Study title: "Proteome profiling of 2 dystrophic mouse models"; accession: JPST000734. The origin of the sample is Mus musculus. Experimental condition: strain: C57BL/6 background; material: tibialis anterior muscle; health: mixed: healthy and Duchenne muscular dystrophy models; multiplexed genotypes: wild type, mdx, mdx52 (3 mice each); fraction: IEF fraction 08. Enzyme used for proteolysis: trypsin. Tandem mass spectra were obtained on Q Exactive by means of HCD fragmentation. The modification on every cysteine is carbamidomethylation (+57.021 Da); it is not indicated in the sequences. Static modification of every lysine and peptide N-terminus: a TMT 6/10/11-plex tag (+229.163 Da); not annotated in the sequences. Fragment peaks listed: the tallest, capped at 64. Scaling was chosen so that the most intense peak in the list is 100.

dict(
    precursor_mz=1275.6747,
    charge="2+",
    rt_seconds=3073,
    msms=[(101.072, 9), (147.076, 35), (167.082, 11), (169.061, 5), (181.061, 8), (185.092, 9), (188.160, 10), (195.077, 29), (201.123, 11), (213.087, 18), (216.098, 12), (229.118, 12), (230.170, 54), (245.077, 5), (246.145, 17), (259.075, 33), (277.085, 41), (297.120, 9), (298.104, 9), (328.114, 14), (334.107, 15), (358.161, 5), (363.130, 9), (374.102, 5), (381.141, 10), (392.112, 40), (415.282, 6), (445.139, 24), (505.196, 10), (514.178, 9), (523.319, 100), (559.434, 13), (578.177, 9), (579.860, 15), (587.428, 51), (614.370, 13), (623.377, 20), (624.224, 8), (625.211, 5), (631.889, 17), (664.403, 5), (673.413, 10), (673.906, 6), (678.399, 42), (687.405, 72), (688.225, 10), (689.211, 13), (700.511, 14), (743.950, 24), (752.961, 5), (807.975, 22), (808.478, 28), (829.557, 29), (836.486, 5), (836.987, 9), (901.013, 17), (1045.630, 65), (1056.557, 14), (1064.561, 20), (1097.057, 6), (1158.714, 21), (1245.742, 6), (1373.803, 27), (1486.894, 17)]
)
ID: KLETDISQIQGEM[Oxidation]EDIVQ (secure, 99%)
PTMs: oxidation on M13
Chemical formula: C103[13C]8H186N24[15N]2O39S
Monoisotopic mass: 2549.3300 Da
Intensity explained: 45%
Neutral mass: 2549.335 Da
Cleavage: one end was not made by the enzyme
Fragment assignments:
147.076 → y1
246.145 → y2
587.428 → b1
700.511 → b2
829.557 → b3
1045.630 → b5
1158.714 → b6
1245.742 → b7
1373.803 → b8
1486.894 → b9
743.950 → b9++
807.975 → b10++
836.486 → b11++
901.013 → b12++
229.118 → y2-NH3
559.434 → a1
334.107 → int GEM[Oxidation]
358.161 → int EDI
374.102 → int M[Oxidation]ED-H2O
392.112 → int M[Oxidation]ED
505.196 → int M[Oxidation]EDI
101.072 → immonium Q
230.170 → cleaved tag
808.478 → b10++ isotope
836.987 → b11++ isotope